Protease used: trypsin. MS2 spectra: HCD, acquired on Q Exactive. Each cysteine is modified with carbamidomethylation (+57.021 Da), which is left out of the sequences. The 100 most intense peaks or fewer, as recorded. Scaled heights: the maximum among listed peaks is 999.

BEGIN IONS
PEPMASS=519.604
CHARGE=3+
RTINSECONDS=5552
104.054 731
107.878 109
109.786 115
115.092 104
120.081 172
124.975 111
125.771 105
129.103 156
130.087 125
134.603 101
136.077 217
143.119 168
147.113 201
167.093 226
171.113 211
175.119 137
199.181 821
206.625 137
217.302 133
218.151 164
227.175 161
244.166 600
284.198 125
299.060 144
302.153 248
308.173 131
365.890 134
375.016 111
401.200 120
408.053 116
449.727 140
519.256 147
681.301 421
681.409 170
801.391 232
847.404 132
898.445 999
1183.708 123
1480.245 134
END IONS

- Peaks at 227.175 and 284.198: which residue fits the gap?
  With a residue mass of 57.021, glycine (G) matches the gap of 57.023.

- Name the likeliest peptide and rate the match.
  ILGLMMPPAHYDAK
How sure: 99%

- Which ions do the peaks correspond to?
  147.11 y1+
218.15 y2+
167.09 y3++
801.39 y7+
401.20 y7++
898.45 y8+
449.73 y8++
227.18 b2+
284.20 b3+
129.10 y1-H2O+
130.09 y1-NH3+
199.18 a2+
143.12 int. LG-CO
171.11 int. LG
302.15 int. GLM
681.30 int. PPAHYD
104.05 imm. M
136.08 imm. Y

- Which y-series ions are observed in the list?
  y1, y2, y3, y7 and y8.